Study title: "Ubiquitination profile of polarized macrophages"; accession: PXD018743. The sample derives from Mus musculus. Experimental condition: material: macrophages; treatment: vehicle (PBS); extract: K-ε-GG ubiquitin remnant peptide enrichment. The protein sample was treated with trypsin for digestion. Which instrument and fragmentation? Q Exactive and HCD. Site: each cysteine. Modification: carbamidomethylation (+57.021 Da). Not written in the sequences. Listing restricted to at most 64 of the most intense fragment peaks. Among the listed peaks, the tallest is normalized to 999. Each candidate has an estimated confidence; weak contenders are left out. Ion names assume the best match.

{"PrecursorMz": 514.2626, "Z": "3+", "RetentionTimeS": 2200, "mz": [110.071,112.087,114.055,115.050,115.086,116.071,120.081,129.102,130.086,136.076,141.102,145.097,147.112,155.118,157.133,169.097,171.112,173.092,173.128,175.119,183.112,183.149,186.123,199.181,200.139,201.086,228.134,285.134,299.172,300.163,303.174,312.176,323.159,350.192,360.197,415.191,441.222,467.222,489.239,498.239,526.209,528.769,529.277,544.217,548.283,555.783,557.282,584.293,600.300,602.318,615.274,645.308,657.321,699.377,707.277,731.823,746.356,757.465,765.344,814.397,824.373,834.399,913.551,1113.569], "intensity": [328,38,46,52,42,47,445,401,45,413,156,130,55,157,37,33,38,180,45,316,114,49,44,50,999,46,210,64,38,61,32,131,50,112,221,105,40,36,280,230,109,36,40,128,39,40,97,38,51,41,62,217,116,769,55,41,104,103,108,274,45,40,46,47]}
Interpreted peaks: 175.119 is y(1) +R, 303.174 is y(2) +Q, 360.197 is y(3) +G, 489.239 is y(4) +E, 602.318 is y(5) +L, 699.377 is y(6) +P, 350.192 is y(6)++, 814.397 is y(7) +D, 528.769 is y(8)++ +K[GG], 1113.569 is y(9) +G, 557.282 is y(9)++, 657.321 is y(11)++ +AE, 228.134 is b(2) +NI, 299.172 is b(3) +A, 548.283 is y(9)-H2O++, 467.222 is b(5)-H2O, 824.373 is b(7)-H2O, 200.139 is a(2), 173.092 is int AE-CO, 201.086 is int AE, 300.163 is int GK[GG], 415.191 is int GK[GG]D, 112.087 is immonium R-NH3
Match: NIAEGK[GG]DPLEGQR
Assignment confidence: 0.99
Modified residues: a diglycine remnant of ubiquitin on K6 | Mass error: +1.2 ppm | Matched intensity: 48% | Backbone bonds with an ion: 11 of 12 | Precursor neutral mass: 1539.766 Da | Order not fixed by the main ion series: N1-I2